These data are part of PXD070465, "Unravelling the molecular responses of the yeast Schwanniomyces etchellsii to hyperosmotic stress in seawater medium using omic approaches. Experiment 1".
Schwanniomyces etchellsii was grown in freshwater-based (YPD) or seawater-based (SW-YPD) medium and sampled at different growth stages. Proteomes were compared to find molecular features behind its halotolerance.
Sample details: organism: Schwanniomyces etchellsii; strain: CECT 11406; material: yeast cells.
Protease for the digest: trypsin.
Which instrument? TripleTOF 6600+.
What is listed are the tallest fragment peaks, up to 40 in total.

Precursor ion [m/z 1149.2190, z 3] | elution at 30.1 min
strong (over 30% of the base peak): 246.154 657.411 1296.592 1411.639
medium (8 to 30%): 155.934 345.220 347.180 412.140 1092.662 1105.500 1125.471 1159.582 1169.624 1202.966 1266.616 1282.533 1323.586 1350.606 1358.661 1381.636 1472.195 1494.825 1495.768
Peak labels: y2 +AR at 246.154; y3 +V at 345.220; y12 at 1296.592; b10 at 1159.582; y24-H2O++ at 1323.586
Candidates, best first:
1. KSDLQIPVYDTFSGQNLQDFDESSGETVVAR | tentative, 60%
2. other | tentative, 40%
Precursor neutral mass: 3444.635 Da